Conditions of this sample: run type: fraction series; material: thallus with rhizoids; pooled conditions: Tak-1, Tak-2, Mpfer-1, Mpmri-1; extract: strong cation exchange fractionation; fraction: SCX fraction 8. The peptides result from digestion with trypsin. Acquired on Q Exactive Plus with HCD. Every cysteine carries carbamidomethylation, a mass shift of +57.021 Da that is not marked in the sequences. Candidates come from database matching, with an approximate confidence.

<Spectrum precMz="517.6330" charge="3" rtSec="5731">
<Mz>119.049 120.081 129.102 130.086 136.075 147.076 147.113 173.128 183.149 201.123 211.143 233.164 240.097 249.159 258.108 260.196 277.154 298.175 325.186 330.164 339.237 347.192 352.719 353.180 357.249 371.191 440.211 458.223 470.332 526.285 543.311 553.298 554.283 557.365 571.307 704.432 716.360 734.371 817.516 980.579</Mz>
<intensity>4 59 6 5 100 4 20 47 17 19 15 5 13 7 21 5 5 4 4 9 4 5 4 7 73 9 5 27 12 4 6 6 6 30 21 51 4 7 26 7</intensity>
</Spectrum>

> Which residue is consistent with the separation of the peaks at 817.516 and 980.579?
gap=163.063; residue=tyrosine (Y); residue mass=163.063

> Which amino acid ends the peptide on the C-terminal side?
Lysine, symbol K.

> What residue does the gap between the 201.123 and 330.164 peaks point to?
The gap is 129.041, which matches glutamate (E), residue mass 129.043.

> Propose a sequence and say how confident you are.
SLEQIYLFSLPIK
Conf.: 0.99

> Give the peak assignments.
120.081 = F immonium, 129.102 = y1-H2O, 130.086 = y1-NH3, 136.075 = Y immonium, 147.113 = y1, 173.128 = a2, 183.149 = LP-CO internal, 201.123 = b2, 211.143 = LP internal, 240.097 = EQ-H2O internal, 249.159 = IY-CO internal, 258.108 = EQ internal, 260.196 = y2, 277.154 = IY internal, 298.175 = SLP internal, 330.164 = b3, 339.237 = y3-H2O, 352.719 = y6++, 353.180 = LEQ-H2O internal, 357.249 = y3, 371.191 = LEQ internal, 440.211 = b4-H2O, 458.223 = b4, 470.332 = y4, 543.311 = a5, 553.298 = b5-H2O, 554.283 = b5-NH3, 557.365 = y5, 571.307 = b5, 704.432 = y6, 716.360 = b6-H2O, 734.371 = b6, 817.516 = y7, 980.579 = y8

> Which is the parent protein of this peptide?
Small ribosomal subunit protein uS5 (AXG93_1390s1030, A0A176W7S6), residues 66 to 78; the same sequence is also encoded elsewhere (other genes: 2).

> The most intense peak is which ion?
m/z 136.075 represents Y immonium, namely the immonium ion of tyrosine.